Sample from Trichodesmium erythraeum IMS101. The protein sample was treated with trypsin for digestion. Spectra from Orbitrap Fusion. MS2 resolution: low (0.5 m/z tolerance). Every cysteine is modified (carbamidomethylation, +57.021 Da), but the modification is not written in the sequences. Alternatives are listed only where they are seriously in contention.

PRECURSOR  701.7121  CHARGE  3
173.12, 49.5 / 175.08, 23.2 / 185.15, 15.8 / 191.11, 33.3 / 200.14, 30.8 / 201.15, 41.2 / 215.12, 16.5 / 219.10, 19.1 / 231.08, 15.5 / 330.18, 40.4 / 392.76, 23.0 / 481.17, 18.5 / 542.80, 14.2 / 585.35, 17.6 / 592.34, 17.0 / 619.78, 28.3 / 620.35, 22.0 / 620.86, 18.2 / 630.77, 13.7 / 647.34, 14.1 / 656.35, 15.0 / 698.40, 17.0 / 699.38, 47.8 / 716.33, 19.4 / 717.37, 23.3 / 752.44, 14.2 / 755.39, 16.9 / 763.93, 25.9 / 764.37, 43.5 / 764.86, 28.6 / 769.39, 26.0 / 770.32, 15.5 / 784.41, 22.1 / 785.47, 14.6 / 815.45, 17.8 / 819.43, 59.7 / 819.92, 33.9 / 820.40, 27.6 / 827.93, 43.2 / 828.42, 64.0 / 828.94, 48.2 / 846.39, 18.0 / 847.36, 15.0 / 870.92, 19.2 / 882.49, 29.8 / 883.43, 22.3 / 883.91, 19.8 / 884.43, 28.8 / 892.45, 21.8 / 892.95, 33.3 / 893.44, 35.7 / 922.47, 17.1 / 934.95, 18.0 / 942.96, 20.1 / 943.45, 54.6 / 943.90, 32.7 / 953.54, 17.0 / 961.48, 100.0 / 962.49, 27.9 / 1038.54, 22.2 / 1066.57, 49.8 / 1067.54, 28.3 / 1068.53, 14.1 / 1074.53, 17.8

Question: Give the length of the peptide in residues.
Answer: Number of residues: 18.

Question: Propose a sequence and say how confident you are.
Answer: AFTEQESQVLADIIINRR 99%

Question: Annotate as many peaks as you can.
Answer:
y1	175.08
a2	191.11
b2-H2O	201.15
b2	219.10
y6^2+	392.76
y9^2+	542.80
y10^2+	592.34
y11^2+	656.35
y12^2+	699.38
y13^2+	763.93
y6	784.41
y6 13C	785.47
y14^2+	828.42
y7-NH3	882.49
y15^2+	892.95
y16^2+	943.45
y8-NH3	953.54

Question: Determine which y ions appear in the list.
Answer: y1, y6, y9, y10, y11, y12, y13, y14, y15 and y16.

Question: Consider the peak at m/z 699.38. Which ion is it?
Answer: You are looking at y12^2+ at m/z 699.38, which corresponds to the last 12 residues (SQVLADIIINRR), charge 2+.